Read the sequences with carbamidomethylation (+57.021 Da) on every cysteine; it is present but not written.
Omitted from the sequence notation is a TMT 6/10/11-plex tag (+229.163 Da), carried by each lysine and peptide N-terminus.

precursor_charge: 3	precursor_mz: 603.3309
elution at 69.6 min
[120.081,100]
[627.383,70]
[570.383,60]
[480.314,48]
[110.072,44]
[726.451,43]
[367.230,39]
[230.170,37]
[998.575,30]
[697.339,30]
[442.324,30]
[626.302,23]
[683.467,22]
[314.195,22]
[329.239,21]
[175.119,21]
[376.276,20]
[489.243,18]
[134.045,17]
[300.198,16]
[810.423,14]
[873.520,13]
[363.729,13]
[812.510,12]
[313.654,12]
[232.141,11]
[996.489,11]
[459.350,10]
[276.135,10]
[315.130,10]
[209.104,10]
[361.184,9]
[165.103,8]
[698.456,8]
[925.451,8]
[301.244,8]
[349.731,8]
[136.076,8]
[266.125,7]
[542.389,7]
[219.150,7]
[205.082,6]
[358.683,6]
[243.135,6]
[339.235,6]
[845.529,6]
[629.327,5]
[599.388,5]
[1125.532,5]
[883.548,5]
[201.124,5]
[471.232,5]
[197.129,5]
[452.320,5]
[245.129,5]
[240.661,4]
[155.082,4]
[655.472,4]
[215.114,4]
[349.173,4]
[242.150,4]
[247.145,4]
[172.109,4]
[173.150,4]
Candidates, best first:
  VLQLEADIAHQEGR (very high)
Monoisotopic mass: 1806.9791 Da
Mass error: -4.5 ppm
Explained intensity: 48%
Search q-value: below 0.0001
Protein match: Mitochondrial ribonuclease P protein 1 homolog (rswl, Q7JUX9)
Location: 74-87
Precursor neutral mass: 1806.971 Da
Matched peaks:
[120.081,100] (none)
[627.383,70] (none)
[570.383,60] (b(3))
[480.314,48] (none)
[110.072,44] (H immonium)
[726.451,43] (none)
[367.230,39] (none)
[230.170,37] (tag ion)
[998.575,30] (b(7))
[697.339,30] (y(6))
[442.324,30] (b(2))
[626.302,23] (y(5))
[683.467,22] (b(4))
[314.195,22] (none)
[329.239,21] (b(1))
[175.119,21] (y(1))
[376.276,20] (none)
[489.243,18] (y(4))
[134.045,17] (none)
[300.198,16] (none)
[810.423,14] (y(7))
[873.520,13] (none)
[363.729,13] (none)
[812.510,12] (b(5))
[313.654,12] (y(5)^2+)
[232.141,11] (y(2))
[996.489,11] (y(9))
[459.350,10] (none)
[276.135,10] (none)
[315.130,10] (QEG internal)
[209.104,10] (AH internal)
[361.184,9] (y(3))
[165.103,8] (none)
[698.456,8] (none)
[925.451,8] (y(8))
[301.244,8] (a(1))
[349.731,8] (none)
[136.076,8] (none)
[266.125,7] (HQ internal)
[542.389,7] (a(3))
[219.150,7] (none)
[205.082,6] (none)
[358.683,6] (none)
[243.135,6] (LE internal)
[339.235,6] (none)
[845.529,6] (none)
[629.327,5] (none)
[599.388,5] (none)
[1125.532,5] (y(10))
[883.548,5] (b(6))
[201.124,5] (none)
[471.232,5] (y(4)-H2O)
[197.129,5] (none)
[452.320,5] (none)
[245.129,5] (none)
[240.661,4] (none)
[155.082,4] (none)
[655.472,4] (a(4))
[215.114,4] (y(2)-NH3)
[349.173,4] (y(6)^2+)
[242.150,4] (LQ internal)
[247.145,4] (none)
[172.109,4] (none)
[173.150,4] (none)

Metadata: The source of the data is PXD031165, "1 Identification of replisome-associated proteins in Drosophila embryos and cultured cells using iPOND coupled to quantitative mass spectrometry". Organism: Drosophila melanogaster. Conditions of this sample: extract: iPOND streptavidin pull-down of EdU-labelled nascent chromatin; multiplexed conditions: EdU pulse and thymidine chase replicates. enzyme=trypsin. The data were collected using HCD fragmentation.